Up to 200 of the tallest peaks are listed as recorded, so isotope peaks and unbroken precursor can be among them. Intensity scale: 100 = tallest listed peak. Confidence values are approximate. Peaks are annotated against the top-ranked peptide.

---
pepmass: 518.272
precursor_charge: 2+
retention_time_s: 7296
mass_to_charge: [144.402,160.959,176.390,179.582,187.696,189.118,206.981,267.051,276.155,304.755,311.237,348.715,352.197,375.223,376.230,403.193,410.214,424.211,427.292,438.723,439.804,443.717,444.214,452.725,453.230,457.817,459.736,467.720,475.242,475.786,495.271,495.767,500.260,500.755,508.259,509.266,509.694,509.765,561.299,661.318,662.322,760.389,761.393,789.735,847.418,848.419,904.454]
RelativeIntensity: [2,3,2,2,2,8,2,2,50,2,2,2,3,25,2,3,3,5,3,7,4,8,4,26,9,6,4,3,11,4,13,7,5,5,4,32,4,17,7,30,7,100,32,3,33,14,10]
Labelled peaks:
y3	276.155
y4	375.223
y5	561.299
b4	475.242
b5	661.318
b6	760.389
b7	847.418
b7(2+)	424.211
b8(2+)	452.725
b8-18(2+)	443.717
b8-17(2+)	444.214
precursor-18(2+)	509.266
y4 13C	376.230
b8(2+) 13C	453.230
precursor-18(2+) 13C	509.765
b5 13C	662.322
b6 13C	761.393
b7 13C	848.419
Peptide call: GRNFWVSGL
Conf.: 99%
Bonds covered: 5 of 8 | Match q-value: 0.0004 | Protein match: Scaffold attachment factor B1 (SAFB, Q15424) | Protein's organism: Homo sapiens | Measured neutral mass: 1034.529 Da | Stretches of unproven order: G1-F4

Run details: Sampled organism(s): Homo sapiens. No digest: the peptides were measured without adding a protease. Method used for fragmentation: CID.